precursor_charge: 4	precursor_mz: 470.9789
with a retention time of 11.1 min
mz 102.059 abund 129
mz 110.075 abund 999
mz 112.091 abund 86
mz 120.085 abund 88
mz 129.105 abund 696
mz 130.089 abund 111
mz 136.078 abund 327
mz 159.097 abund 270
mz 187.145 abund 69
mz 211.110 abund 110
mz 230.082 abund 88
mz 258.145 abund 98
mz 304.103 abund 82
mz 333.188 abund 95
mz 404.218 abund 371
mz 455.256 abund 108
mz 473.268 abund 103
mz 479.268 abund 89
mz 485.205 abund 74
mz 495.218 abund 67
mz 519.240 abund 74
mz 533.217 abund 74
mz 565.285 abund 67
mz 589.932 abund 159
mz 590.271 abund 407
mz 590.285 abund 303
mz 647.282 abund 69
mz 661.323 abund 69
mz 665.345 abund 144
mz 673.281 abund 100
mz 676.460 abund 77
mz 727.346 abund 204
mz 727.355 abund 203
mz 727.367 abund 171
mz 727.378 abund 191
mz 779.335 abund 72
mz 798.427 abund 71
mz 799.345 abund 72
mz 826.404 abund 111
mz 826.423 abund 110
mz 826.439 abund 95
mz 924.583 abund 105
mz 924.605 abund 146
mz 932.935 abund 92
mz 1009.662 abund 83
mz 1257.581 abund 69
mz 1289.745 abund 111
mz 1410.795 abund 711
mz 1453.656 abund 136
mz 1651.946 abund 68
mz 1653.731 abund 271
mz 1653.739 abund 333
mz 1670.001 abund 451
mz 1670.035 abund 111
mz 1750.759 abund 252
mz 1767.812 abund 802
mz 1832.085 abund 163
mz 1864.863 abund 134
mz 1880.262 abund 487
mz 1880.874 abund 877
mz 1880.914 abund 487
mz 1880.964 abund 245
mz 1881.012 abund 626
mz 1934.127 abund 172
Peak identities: 333.188: y3+, 404.218: y4+, 590.285: y5+, 727.355: y6+, 826.423: y7+, 1653.739: y14+, 1767.812: y15+, 589.932: y15+++, 129.105: y1-H2O+, 130.089: y1-NH3+, 258.145: y2-H2O+, 1750.759: y15-NH3+, 211.110: b2-NH3+, 519.240: b9-H2O++, 1880.874: precursor+
Potential peptides:
1. LNDSHNQM[Oxidation]VVHWAGEK - 90%
Modifications: oxidation on M8
Elemental formula: C80H121N25O26S
Error: +12.2 ppm
Matched intensity: 33%
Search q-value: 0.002
Protein: Sortilin-related receptor (SORL1, Q92673)
Residues: 98-113
Protein's organism: Homo sapiens
Observed mass: 1879.886 Da
Stretches of unproven order: D3-V9, G14-K16

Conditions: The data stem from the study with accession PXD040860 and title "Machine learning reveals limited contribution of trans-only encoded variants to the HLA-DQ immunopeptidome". The biological source of the sample is Homo sapiens. Sample conditions: run type: fraction series; strain: IHW09100; material: HLA-homozygous B lymphoblastoid cells; medium: RPMI with 15% fetal bovine serum and sodium pyruvate; extract: HLA-DQ-bound peptides (SPVL3 antibody affinity eluate); fraction: RP-HPLC fraction 19. The workflow contained no protease digestion step. Tandem mass spectra were obtained on TripleTOF 5600.